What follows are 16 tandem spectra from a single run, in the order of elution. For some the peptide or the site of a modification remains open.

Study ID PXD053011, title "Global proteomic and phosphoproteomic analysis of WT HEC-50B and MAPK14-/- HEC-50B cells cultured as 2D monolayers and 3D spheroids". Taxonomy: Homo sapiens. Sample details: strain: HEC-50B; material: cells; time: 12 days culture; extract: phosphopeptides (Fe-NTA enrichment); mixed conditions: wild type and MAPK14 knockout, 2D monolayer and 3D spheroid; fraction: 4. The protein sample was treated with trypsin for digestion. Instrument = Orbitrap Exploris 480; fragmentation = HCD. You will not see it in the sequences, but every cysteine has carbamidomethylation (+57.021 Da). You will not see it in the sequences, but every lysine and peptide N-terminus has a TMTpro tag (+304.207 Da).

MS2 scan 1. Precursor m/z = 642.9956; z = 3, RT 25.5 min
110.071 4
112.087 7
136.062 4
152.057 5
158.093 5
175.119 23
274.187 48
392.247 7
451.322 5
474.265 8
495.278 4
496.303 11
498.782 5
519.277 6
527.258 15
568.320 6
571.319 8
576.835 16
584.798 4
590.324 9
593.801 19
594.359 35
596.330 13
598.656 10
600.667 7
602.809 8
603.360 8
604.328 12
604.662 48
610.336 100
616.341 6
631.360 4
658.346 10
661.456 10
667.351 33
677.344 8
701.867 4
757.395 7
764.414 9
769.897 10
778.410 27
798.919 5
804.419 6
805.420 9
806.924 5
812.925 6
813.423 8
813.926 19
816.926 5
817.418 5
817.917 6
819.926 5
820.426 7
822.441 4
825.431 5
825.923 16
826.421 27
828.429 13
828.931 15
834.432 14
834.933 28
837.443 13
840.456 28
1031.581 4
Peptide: SS[Phospho]SERRPATPAEVR (65%) or SSS[Phospho]ERRPATPAEVR (30%) or S[Phospho]SSERRPATPAEVR (5%)
The site of the modification is ambiguous.
What each peak is (first sequence):
p-H3PO4 3+ 610.34
y2 274.19
y8 840.46
b12-H3PO4 2+ 778.41
y1 175.12
y10 2+ 576.84
y5 571.32
b4-H3PO4 677.34
y4 474.27
immonium R-NH3 112.09
b1 392.25
y10-NH3 2+ 568.32
y1-NH3 158.09
y9 2+ 498.78
b6-H3PO4 2+ 495.28
y8-H2O 822.44

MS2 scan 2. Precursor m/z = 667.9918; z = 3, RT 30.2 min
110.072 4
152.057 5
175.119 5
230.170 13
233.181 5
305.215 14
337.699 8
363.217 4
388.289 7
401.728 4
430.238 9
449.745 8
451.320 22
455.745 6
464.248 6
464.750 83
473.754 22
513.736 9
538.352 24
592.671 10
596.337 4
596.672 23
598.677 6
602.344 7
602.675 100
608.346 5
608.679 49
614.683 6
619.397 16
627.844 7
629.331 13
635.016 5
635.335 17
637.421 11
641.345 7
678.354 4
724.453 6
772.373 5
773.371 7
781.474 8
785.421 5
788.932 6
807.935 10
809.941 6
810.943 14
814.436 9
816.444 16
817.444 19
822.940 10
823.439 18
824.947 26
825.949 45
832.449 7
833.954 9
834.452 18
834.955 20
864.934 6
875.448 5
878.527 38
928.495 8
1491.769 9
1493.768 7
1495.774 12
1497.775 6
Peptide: GS[Phospho]SRQGS[Phospho]PGSVSK (55%) or GSS[Phospho]RQGS[Phospho]PGSVSK (40%)
The site of the modification is ambiguous.
What each peak is (first sequence):
y6 878.53
y2 538.35
y1 451.32
p-H3PO4 3+ 635.34
intact tag 305.22
y3 637.42
b6-H3PO4 2+ 430.24
b7-H3PO4 2+ 513.74
y5 781.47
b4-H3PO4 2+ 337.70
y4 724.45
b4 772.37
b5-H3PO4 2+ 401.73

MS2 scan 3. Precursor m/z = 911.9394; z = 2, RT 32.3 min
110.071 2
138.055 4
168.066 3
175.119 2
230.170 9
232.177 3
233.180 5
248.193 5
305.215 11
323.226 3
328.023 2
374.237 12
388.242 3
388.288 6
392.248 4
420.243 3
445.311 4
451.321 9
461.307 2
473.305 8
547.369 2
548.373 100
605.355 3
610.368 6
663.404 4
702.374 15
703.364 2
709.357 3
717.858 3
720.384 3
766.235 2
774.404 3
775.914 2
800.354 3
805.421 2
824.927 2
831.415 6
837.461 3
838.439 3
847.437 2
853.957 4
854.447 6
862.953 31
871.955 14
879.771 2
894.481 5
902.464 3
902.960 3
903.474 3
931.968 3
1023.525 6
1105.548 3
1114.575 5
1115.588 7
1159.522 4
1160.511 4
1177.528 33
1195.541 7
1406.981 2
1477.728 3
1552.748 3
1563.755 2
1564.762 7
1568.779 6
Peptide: S[Phospho]VNDEGSSDPK (99%)
Modifications: phosphorylation on S1 | Chemical formula: C60[13C]14H122N15[15N]4O31P | Calculated monoisotopic mass: 1821.8643 Da | Bond coverage: 6 of 10 | Residues the ladder does not order: S1-D4
What each peak is:
y2 548.37
b9-H3PO4 1177.53
p-H3PO4 2+ 862.95
b4-H3PO4 702.37
intact tag 305.22
y1 451.32
b2-H3PO4 473.31
b5-H3PO4 831.42
y7 1023.53
y6 894.48
y3 663.40
b4 800.35
y5 837.46

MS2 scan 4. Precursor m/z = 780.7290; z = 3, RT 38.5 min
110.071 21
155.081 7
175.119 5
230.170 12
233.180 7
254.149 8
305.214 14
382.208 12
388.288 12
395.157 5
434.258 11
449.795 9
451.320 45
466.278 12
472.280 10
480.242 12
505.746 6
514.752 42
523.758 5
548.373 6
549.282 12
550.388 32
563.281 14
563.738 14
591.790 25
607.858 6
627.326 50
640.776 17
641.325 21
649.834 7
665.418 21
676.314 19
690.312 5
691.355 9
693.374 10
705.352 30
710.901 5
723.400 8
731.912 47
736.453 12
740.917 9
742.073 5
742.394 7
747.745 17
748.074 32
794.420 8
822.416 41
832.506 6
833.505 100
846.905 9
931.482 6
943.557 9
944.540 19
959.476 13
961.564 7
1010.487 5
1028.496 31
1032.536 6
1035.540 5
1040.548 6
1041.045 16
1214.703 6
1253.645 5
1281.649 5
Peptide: ETGTEHS[Phospho]PGVQPADVK (99%)
Modifications: phosphorylation on S7 | Chemical formula: C85[13C]14H161N22[15N]4O36P | Calculated monoisotopic mass: 2339.1656 Da | Bond coverage: 12 of 15 | Residues the ladder does not order: T2-T4, P8-G9
What each peak is:
y5 833.51
y1 451.32
b7-H3PO4 2+ 514.75
b5 822.42
y2 550.39
p-H3PO4 3+ 748.07
b7-H3PO4 1028.50
b11-H3PO4 2+ 705.35
b9-H3PO4 2+ 591.79
immonium H 110.07
y3 665.42
b10-H3PO4 2+ 641.33
y6-NH3 944.54
b9 2+ 640.78
b7 2+ 563.74
intact tag 305.21
b8-H3PO4 2+ 563.28
b6 959.48
y4 736.45
internal-PGVQ 382.21
b6 2+ 480.24
b1 434.26
y6-H2O 2+ 472.28
b4 693.37
y10 2+ 691.36
b14-H3PO4 2+ 846.91
y6-H2O 943.56
a5 794.42
internal-PGV 254.15
y6 961.56
internal-PG 155.08
y9 1214.70
y9 2+ 607.86
a6 931.48
b10 2+ 690.31
b10-H3PO4 1281.65
y11-H3PO4 2+ 710.90

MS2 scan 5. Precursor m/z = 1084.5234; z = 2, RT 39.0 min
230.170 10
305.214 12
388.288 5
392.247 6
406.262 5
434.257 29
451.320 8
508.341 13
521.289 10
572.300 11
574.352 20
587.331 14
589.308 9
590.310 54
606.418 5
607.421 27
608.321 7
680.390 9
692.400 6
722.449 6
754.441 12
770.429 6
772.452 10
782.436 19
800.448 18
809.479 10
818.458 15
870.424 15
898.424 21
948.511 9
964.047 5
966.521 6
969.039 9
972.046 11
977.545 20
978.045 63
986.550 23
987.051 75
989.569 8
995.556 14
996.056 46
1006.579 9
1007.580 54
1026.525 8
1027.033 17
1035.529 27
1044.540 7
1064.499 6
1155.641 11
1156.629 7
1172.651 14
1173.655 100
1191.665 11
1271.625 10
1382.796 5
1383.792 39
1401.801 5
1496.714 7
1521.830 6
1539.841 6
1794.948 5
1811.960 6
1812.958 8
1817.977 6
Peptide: SLS[Phospho]PGAASSSSGDGDGK (90%)
Modifications: phosphorylation on S3 | Chemical formula: C73[13C]14H145N20[15N]4O37P | Calculated monoisotopic mass: 2167.0291 Da | Bond coverage: 5 of 16 | Residues the ladder does not order: L2-S3, P4-D13, G14-D15
What each peak is:
p-H3PO4 2+ 1035.53
b3-H3PO4 574.35
y2 508.34
intact tag 305.21
y4 680.39
y1 451.32
y14 1496.71
b1 392.25

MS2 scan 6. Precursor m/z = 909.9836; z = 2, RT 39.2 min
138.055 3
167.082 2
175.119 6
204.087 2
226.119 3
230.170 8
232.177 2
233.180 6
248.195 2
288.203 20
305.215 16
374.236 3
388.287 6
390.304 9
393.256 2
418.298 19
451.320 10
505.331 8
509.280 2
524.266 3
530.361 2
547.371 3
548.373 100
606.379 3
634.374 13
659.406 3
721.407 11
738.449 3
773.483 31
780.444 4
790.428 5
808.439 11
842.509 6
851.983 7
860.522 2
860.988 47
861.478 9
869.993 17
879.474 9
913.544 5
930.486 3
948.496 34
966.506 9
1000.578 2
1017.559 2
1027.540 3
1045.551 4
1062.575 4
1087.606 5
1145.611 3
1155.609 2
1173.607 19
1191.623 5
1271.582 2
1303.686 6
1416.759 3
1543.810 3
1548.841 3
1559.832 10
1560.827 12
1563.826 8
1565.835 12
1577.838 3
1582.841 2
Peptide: LSESSAS[Phospho]PQPK (90%)
Modifications: phosphorylation on S7 | Chemical formula: C63[13C]14H130N15[15N]4O28P | Calculated monoisotopic mass: 1817.9421 Da | Bond coverage: 9 of 10 | Residues the ladder does not order: P8-Q9
What each peak is:
y2 548.37
p-H3PO4 2+ 860.99
b7-H3PO4 948.50
y4 773.48
b9-H3PO4 1173.61
b1 418.30
intact tag 305.22
b3 634.37
b5 808.44
b4 721.41
y1 451.32
a1 390.30
b6 879.47
b2 505.33
y10-H3PO4 1303.69
y5-H3PO4 842.51
y6-H3PO4 913.54
y8-H3PO4 1087.61
b5-H2O 790.43
b8-H3PO4 1045.55
a5 780.44
y3-NH3 659.41
a3 606.38
internal-PQ 226.12
y7-H3PO4 1000.58
b9 1271.58
y2-H2O 530.36

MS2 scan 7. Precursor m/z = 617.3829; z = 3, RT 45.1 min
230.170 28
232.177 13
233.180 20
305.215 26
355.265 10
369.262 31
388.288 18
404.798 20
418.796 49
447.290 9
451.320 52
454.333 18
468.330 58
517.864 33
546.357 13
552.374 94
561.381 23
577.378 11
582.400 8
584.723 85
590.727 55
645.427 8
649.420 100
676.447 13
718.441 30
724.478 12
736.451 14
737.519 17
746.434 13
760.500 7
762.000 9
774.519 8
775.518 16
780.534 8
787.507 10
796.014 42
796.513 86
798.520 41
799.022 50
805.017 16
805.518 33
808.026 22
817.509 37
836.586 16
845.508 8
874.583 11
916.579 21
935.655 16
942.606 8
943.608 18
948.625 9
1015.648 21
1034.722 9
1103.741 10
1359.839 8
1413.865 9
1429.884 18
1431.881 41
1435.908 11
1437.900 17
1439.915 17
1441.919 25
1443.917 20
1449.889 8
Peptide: KVVVS[Phospho]PTK (99%)
Modifications: phosphorylation on S5 | Chemical formula: C63[13C]21H148N13[15N]6O23P | Calculated monoisotopic mass: 1849.1260 Da | Bond coverage: 6 of 7 | Residues the ladder does not order: P6-T7
What each peak is:
y3 649.42
p-H3PO4 3+ 584.72
b3 2+ 468.33
y1 451.32
b2 2+ 418.80
y5-H3PO4 817.51
b4 2+ 517.86
b1 2+ 369.26
y4-H3PO4 718.44
intact tag 305.22
y7-H3PO4 1015.65
y6-H3PO4 916.58
b1 737.52
b2 836.59
b3 935.66
b5-H3PO4 1103.74
b4 1034.72

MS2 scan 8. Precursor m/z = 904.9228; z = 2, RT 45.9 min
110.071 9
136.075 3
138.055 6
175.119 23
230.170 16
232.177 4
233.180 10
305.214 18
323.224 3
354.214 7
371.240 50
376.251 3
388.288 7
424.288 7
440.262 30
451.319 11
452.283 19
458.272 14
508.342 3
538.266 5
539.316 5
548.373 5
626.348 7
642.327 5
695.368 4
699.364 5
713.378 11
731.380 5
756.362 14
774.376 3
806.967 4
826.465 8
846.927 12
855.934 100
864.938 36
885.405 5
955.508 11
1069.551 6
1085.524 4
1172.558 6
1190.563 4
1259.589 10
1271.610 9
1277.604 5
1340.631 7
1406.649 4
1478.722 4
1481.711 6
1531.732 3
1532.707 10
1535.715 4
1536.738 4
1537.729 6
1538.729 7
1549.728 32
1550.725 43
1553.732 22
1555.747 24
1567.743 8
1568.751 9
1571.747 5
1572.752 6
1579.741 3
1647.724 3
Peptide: FSSSIENSDS[Phospho]PVR (95%)
Modifications: phosphorylation on S10 | Chemical formula: C67[13C]7H119N18[15N]2O30P | Calculated monoisotopic mass: 1807.8314 Da | Bond coverage: 10 of 12 | Residues the ladder does not order: S8-D9, P11-V12
What each peak is:
p-H3PO4 2+ 855.93
y3 371.24
y4-H3PO4 440.26
y1 175.12
b1 452.28
intact tag 305.21
y7-H3PO4 756.36
b4 713.38
b6 955.51
y12-H3PO4 1259.59
b9 1271.61
b5 826.47
a1 424.29
b10-H3PO4 1340.63
y3-NH3 354.21
b3 626.35
y11-H3PO4 1172.56
b7 1069.55
y8-H3PO4 885.41
b2 539.32
y6-H3PO4 642.33
b4-H2O 695.37
y10-H3PO4 1085.52

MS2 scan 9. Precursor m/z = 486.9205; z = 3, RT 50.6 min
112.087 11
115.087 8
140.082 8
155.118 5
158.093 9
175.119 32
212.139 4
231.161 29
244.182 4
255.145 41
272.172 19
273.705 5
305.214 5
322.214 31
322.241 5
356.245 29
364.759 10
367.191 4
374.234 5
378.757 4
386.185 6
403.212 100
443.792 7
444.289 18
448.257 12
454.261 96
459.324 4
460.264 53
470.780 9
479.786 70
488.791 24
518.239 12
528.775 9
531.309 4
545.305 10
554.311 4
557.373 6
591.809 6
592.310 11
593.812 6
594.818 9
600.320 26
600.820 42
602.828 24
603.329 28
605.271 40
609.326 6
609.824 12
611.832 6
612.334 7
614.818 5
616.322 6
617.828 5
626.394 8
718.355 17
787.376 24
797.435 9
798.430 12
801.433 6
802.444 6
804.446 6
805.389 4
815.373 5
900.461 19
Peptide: RIS[Phospho]LSDMPR (99%)
Modifications: phosphorylation on S3 | Chemical formula: C52[13C]7H105N16[15N]2O20PS | Calculated monoisotopic mass: 1457.7386 Da | Bond coverage: 7 of 8 | Residues the ladder does not order: I2-S3
What each peak is:
y3 403.21
p-H3PO4 3+ 454.26
b6-H3PO4 2+ 479.79
y2-NH3 255.15
y5 605.27
y1 175.12
b3-H3PO4 2+ 322.21
b1 2+ 231.16
y7-H3PO4 787.38
y8-H3PO4 900.46
y2 272.17
y6 718.36
y4 518.24
immonium R-NH3 112.09
b7-H3PO4 2+ 545.31
b6 2+ 528.78
y1-NH3 158.09
b2-NH3 557.37
y3-NH3 386.19
intact tag 305.21
b4-H3PO4 2+ 378.76

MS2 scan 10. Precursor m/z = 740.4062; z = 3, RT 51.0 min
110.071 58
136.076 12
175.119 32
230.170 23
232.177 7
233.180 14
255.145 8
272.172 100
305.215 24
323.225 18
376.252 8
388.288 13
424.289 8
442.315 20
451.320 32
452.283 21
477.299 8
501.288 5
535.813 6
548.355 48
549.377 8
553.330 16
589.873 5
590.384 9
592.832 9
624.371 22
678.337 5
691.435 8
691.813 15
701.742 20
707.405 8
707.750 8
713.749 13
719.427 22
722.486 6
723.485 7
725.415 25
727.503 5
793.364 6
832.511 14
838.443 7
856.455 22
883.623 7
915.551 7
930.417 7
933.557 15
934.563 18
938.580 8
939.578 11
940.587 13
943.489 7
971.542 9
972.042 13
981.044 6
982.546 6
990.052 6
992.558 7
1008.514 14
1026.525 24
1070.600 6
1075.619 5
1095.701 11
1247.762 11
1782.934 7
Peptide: FTATMST[Phospho]PDKK (99%)
Modifications: phosphorylation on T7 | Chemical formula: C77[13C]21H163N16[15N]6O30PS | Calculated monoisotopic mass: 2218.1890 Da | Bond coverage: 9 of 10 | Residues the ladder does not order: P8-D9
What each peak is:
y4 2+ 548.36
y1 451.32
b4 725.42
intact tag 305.22
b7-H3PO4 1026.53
b5 856.46
b3 624.37
b1 452.28
y2 2+ 442.32
b2 553.33
y4 1095.70
b4-H2O 707.41
a1 424.29
p-H3PO4 3+ 707.75
y2 883.62
b6 943.49
b5-H2O 838.44
y5-H3PO4 2+ 589.87

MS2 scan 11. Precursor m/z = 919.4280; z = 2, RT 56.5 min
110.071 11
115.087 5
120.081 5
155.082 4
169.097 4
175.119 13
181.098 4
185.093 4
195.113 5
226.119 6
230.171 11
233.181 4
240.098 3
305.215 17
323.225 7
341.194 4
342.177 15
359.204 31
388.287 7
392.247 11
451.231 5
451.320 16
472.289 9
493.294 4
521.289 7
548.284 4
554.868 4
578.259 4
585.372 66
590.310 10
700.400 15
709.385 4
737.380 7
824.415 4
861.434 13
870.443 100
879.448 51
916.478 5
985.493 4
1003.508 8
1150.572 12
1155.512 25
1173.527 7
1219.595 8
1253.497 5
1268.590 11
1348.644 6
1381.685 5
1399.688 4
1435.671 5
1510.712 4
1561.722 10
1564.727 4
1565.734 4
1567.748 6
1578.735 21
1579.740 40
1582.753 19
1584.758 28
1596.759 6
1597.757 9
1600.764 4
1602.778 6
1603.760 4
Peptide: SES[Phospho]FSSEDLIPSR (99%)
Modifications: phosphorylation on S3 | Chemical formula: C69[13C]7H122N17[15N]2O31P | Calculated monoisotopic mass: 1836.8467 Da | Bond coverage: 10 of 12 | Residues the ladder does not order: S6-E7, P11-S12
What each peak is:
p-H3PO4 2+ 870.44
y5 585.37
y3 359.20
b8-H3PO4 1155.51
intact tag 305.22
y6 700.40
y3-NH3 342.18
y1 175.12
y10 1150.57
b9-H3PO4 1268.59
b1 392.25
b3-H3PO4 590.31
y4 472.29
y9 1003.51
y11-H3PO4 1219.60
b2 521.29
b4-H3PO4 737.38
y12-H3PO4 1348.64
immonium F 120.08
b10-H3PO4 1381.69
y8 916.48
b8 1253.50
b5-H3PO4 824.42
y3-H2O 341.19
internal-PS 185.09
a2 493.29
y9-H2O 985.49

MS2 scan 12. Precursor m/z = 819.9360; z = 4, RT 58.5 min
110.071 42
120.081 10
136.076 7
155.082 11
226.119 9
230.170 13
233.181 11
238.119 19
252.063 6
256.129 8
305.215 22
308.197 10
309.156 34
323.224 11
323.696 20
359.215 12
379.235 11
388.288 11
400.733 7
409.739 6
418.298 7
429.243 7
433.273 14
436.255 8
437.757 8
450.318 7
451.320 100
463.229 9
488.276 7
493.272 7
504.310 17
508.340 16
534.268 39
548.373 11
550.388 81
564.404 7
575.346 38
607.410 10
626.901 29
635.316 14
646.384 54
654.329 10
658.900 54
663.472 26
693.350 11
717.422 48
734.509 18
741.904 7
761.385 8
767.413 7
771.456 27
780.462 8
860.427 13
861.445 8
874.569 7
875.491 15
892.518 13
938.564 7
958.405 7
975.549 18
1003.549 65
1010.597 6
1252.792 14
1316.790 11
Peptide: GAAAAATGQPGTAPAGT[Phospho]PGAPPLAGM[Oxidation]AIVK (55%) or GAAAAATGQPGT[Phospho]APAGTPGAPPLAGM[Oxidation]AIVK (35%)
The site of the modification is ambiguous.
What each peak is (first sequence):
y1 451.32
y2 550.39
b9 1003.55
y10 2+ 658.90
b5 646.38
b6 717.42
b4 575.35
y10-CH4SO 2+ 626.90
y13 2+ 771.46
y3 663.47
intact tag 305.22
internal-PGT-H2O 238.12
y4 734.51
a9 975.55
b3 504.31
b8 875.49
y10-CH4SO 1252.79
b2 433.27
y10 1316.79
internal-APPL 379.24
internal-PG 155.08
internal-PPL 308.20
internal-QP 226.12
internal-PGT 256.13
internal-PPLAG 436.26
y6 938.56
y6-CH4SO 874.57

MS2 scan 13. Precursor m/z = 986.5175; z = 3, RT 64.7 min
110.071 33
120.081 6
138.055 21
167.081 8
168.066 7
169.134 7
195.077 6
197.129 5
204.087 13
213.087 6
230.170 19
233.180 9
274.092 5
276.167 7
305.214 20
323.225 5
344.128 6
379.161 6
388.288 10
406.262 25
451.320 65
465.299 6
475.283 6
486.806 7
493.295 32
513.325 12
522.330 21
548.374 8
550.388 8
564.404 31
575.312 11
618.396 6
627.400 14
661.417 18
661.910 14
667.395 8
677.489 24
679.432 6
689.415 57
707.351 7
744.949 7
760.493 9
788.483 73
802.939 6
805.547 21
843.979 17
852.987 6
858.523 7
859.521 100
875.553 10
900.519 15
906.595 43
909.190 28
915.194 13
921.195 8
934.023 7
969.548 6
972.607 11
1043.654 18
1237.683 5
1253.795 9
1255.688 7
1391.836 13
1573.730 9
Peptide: TSPVVAPTS[Phospho]EPSS[Phospho]PLHTQLLK (60%) or TSPVVAPT[Phospho]SEPSS[Phospho]PLHTQLLK (30%) or TSPVVAPTSEPS[Phospho]S[Phospho]PLHTQLLK (5%)
The site of the modification is ambiguous.
What each peak is (first sequence):
b6 859.52
b5 788.48
y1 451.32
b4 689.42
y5 906.60
immonium H 110.07
b2 493.30
y2 564.40
b1 406.26
y3 677.49
y4 805.55
y6 2+ 522.33
intact tag 305.21
y6 1043.65
a4 661.42
y9-H3PO4 2+ 661.91
y8 2+ 627.40
y6-H2O 2+ 513.33
a5 760.49
y8 1253.80
b10-H3PO4 1255.69
internal-PV-CO 169.13
b2-H2O 475.28
y11 2+ 802.94
y8-H2O 2+ 618.40
a2 465.30
internal-PV 197.13

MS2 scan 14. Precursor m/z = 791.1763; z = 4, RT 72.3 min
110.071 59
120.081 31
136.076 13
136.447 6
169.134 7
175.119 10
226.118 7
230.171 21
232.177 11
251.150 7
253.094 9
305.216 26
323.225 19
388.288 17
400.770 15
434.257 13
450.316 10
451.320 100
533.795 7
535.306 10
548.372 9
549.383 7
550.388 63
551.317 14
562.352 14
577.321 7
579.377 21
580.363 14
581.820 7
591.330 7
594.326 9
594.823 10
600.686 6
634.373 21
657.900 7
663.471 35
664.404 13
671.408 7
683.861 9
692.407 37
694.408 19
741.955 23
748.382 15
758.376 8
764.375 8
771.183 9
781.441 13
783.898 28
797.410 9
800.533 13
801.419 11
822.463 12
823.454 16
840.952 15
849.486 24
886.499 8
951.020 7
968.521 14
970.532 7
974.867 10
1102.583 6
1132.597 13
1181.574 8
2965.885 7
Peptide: ETVFTKS[Phospho]PYQEFTDHLVK (99%)
Modifications: phosphorylation on S7 | Chemical formula: C124[13C]21H225N26[15N]6O43P | Calculated monoisotopic mass: 3160.6668 Da | Bond coverage: 10 of 17 | Residues the ladder does not order: T5-K6, P8-D14
What each peak is:
y1 451.32
y2 550.39
immonium H 110.07
b7-H3PO4 2+ 692.41
y3 663.47
immonium F 120.08
intact tag 305.22
b3 634.37
y4 2+ 400.77
y11 2+ 840.95
b14-H3PO4 2+ 1132.60
b1 434.26
immonium Y 136.08
b4 781.44
y4 800.53
b9-H3PO4 2+ 822.46
b2 535.31
internal-DH 253.09
b14 2+ 1181.57
b10-H3PO4 2+ 886.50
internal-HL 251.15
b6 2+ 657.90
b11-H3PO4 2+ 951.02

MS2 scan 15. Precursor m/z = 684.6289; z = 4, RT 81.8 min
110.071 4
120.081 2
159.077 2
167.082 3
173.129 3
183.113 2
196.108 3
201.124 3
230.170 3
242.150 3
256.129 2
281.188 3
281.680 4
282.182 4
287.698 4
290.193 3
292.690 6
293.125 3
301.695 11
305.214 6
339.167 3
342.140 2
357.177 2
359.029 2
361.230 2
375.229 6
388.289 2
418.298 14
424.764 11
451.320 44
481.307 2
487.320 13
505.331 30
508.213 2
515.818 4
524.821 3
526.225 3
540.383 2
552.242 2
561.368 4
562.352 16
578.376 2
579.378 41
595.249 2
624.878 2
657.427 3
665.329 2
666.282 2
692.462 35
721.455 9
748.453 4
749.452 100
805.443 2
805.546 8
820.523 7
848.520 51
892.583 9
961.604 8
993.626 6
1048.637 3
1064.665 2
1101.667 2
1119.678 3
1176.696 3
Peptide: LSPFVLSAGSGS[Phospho]PSATSILQK (75%) or LSPFVLSAGS[Phospho]GSPSATSILQK (20%)
The site of the modification is ambiguous.
What each peak is (first sequence):
b4 749.45
b5 848.52
y1 451.32
y2 579.38
y3 692.46
b2 505.33
y2-NH3 562.35
b1 418.30
b2-H2O 487.32
y5 892.58
a4 721.46
b6 961.60
y4 805.55
a5 820.52
y6 993.63
intact tag 305.21
y2-H2O 561.37
y2-NH3 2+ 281.68
internal-LS-CO 173.13
internal-LS 201.12
b7 1048.64
internal-LQ 242.15
y2 2+ 290.19
b9 1176.70
b8 1119.68
immonium F 120.08
y9 2+ 624.88
internal-PSAT 357.18
y7 1064.67
b8-H2O 1101.67
internal-LS-H2O 183.11
internal-SA 159.08
internal-PSA 256.13

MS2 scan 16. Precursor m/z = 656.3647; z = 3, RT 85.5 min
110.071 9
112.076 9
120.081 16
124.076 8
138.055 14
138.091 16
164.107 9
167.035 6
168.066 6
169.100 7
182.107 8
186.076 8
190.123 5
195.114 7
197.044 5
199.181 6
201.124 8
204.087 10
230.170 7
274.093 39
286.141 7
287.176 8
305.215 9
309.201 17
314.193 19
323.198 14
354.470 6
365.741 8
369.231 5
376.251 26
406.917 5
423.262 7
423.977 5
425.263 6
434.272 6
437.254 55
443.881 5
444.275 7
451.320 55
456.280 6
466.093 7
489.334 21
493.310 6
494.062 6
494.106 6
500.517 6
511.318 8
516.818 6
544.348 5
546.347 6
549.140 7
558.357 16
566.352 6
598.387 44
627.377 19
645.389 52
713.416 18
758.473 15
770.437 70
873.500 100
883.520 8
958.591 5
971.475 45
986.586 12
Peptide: AIS[Phospho]SLDLLGDFK (80%) or AISS[Phospho]LDLLGDFK (15%)
The site of the modification is ambiguous.
What each peak is (first sequence):
b6-H3PO4 873.50
y4 770.44
y1 451.32
b4-H3PO4 645.39
b6 971.48
y2 598.39
b1 376.25
b2 489.33
y3 713.42
b3-H3PO4 558.36
immonium F 120.08
b5-H3PO4 758.47
b7-H3PO4 986.59
intact tag 305.22
y5 883.52
internal-SL 201.12
internal-LGD 286.14